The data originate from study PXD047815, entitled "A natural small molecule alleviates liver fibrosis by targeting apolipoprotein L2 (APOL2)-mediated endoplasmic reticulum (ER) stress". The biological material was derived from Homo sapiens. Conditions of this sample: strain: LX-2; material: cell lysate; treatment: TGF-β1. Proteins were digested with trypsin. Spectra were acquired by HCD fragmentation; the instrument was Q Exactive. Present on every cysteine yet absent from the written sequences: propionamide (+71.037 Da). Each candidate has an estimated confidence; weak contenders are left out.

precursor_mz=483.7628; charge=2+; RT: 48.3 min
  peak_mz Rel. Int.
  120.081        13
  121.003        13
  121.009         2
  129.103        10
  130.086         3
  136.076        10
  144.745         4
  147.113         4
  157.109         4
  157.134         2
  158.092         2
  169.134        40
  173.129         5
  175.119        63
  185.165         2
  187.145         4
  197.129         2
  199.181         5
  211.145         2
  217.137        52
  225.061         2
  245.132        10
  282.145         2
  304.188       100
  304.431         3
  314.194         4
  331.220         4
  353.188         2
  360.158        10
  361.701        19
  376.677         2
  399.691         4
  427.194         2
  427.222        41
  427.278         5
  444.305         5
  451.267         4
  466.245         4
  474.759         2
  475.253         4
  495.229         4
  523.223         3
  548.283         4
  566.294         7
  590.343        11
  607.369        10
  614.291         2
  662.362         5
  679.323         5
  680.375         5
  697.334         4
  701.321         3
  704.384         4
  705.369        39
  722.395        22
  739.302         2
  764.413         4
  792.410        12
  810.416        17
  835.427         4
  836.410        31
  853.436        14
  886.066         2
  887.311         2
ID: IMDYIRR
ID confidence: very strong, 99%
Modified residues: none
Elemental formula: C42H71N13O11S
Calculated monoisotopic mass: 965.5117 Da
Precursor error: -0.6 ppm
Intensity explained: 73%
Backbone bonds with an ion: 6 of 6
Organism: Homo sapiens
Observed mass: 965.511 Da
Residues the ladder does not order: none
Labelled peaks:
* 304.188 = y4++
* 175.119 = y1
* 217.137 = a2
* 427.222 = y6++
* 705.369 = y5-NH3
* 836.410 = y6-NH3
* 722.395 = y5
* 361.701 = y5++
* 853.436 = y6
* 792.410 = b6
* 590.343 = y4-NH3
* 360.158 = b3
* 607.369 = y4
* 136.076 = imm(Y)
* 245.132 = b2
* 427.278 = y3-NH3
* 444.305 = y3
* 475.253 = precursor-NH3++
* 331.220 = y2
* 764.413 = a6
* 548.283 = internal-DYIR
* 314.194 = y2-NH3
* 835.427 = y6-H2O
* 495.229 = a4
* 704.384 = y5-H2O
* 157.109 = y1-H2O
* 523.223 = b4
* 474.759 = precursor-H2O++
* 158.092 = y1-NH3
* 353.188 = y5-NH3++